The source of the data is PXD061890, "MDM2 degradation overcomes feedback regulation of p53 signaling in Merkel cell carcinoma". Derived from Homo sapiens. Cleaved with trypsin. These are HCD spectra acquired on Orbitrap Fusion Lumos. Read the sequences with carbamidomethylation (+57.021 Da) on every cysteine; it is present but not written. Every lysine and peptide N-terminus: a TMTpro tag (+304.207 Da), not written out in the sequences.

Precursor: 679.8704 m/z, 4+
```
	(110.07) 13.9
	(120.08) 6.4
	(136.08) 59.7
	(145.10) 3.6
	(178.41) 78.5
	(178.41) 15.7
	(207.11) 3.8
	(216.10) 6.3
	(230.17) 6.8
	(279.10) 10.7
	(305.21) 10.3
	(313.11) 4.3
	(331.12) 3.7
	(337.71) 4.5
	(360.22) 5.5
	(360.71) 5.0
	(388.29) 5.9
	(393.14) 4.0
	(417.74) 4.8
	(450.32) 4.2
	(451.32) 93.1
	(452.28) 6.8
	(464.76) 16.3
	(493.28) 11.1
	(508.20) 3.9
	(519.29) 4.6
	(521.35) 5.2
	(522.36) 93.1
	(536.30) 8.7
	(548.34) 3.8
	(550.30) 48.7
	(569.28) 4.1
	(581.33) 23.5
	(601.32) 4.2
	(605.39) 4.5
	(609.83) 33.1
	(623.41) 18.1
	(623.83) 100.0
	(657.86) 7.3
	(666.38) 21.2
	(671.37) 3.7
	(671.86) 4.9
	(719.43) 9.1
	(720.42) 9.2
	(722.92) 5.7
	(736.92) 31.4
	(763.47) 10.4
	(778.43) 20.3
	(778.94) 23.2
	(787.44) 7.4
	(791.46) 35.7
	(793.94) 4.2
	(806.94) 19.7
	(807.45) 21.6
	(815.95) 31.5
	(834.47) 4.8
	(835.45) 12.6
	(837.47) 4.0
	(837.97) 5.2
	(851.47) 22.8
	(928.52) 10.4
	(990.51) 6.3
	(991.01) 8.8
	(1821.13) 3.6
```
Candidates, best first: {"FEPIHGNFLLTGAYDNTAK": "99%"}
Modified residues: only the fixed ones
Elemental formula: C113[13C]14H192N26[15N]4O35
Precursor error: +0.3 ppm
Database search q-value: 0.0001
Precursor neutral mass: 2715.452 Da
Order not fixed by the main ion series: P3-I4, Y14-D15
Identified fragments: 451.32: y1 | 522.36: y2 | 623.41: y3 | 452.28: b1 | 581.33: b2 | 791.46: b4 | 928.52: b5 | 464.76: b5++ | 493.28: b6++ | 550.30: b7++ | 623.83: b8++ | 736.92: b10++ | 787.44: b11++ | 815.95: b12++ | 851.47: b13++ | 990.51: b15++ | 605.39: y3-H2O | 719.43: y4-H2O | 720.42: y4-NH3 | 360.22: y4-H2O++ | 360.71: y4-NH3++ | 834.47: y5-H2O | 835.45: y5-NH3 | 417.74: y5-H2O++ | 671.37: b9-H2O++ | 671.86: b9-NH3++ | 778.43: b11-H2O++ | 806.94: b12-H2O++ | 763.47: a4 | 216.10: NT internal | 279.10: YD internal | 313.11: DNT-H2O internal | 331.12: DNT internal | 393.14: YDN internal | 110.07: imm(H) | 120.08: imm(F) | 136.08: imm(Y) | 305.21: tag ion | 778.94: b11-H2O++ isotope | 807.45: b12-H2O++ isotope | 991.01: b15++ isotope